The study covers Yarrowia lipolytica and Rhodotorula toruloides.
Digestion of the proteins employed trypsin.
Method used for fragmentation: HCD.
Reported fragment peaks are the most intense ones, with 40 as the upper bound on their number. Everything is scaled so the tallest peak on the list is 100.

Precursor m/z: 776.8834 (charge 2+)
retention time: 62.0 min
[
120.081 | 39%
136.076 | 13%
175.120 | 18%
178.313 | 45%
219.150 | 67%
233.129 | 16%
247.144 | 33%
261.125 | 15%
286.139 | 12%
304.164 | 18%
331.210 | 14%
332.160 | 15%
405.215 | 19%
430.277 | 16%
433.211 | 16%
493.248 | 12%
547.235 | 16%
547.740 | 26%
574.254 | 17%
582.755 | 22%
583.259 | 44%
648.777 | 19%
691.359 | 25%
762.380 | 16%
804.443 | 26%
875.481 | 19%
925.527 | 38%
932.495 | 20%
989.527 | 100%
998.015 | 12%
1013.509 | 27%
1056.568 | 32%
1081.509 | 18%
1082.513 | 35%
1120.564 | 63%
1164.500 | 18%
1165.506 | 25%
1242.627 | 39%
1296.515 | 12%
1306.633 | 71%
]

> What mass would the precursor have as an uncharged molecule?
That works out to 1551.752 Da: (m/z − 1.00728) × 2.

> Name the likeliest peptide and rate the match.
1) FVGEMGGALNM(+15.99)VGVR	confident

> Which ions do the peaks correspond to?
120.08	imm(F)
175.12	y(1)
219.15	a(2)
247.14	b(2)
286.14	int. VGE
304.16	b(3)
331.21	y(3)
405.22	a(4)
430.28	y(4)
433.21	b(4)
691.36	y(6)
804.44	y(7)
875.48	y(8)
925.53	y(10)-CH4SO
932.50	y(9)
989.53	y(10)
1056.57	y(11)-CH4SO
1120.56	y(11)
1242.63	y(13)-CH4SO
1306.63	y(13)

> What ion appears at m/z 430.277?
m/z 430.277 = y(4); the last 4 residues (VGVR), charge 1+.

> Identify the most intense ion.
The peak at m/z 989.527 is the ion y(10), which here means the last 10 residues (GGALNMVGVR), charge 1+.

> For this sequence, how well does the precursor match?
That is an error of -1.0 ppm, since the calculated m/z is 776.8842.

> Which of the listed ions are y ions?
y1, y3, y4, y6, y7, y8, y9, y10, y11 and y13.